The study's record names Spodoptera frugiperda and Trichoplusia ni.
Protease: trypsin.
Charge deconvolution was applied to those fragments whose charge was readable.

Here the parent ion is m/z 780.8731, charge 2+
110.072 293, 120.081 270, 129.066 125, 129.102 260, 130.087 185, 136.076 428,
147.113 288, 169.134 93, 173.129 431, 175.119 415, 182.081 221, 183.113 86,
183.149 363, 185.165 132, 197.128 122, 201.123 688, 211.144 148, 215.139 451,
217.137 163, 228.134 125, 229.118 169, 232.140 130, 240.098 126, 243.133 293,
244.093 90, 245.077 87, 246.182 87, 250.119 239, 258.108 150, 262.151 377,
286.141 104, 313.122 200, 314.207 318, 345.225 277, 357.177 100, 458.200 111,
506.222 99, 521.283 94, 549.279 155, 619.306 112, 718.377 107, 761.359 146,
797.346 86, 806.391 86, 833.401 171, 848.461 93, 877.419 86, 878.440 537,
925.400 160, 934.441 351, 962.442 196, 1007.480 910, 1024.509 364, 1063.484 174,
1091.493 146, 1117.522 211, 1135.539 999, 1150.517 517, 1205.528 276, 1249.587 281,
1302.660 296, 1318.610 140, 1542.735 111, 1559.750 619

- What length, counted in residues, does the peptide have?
  Residue count: 13.

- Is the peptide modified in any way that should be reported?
  Negative.

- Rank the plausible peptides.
    EIINEEDVIEDSR (secure)

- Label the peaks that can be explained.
  175.119 y1, 215.139 a2, 243.133 b2, 262.151 y2, 506.222 y4, 619.306 y5, 718.377 y6, 833.401 y7, 962.442 y8, 1091.493 y9, 1205.528 y10, 1318.610 y11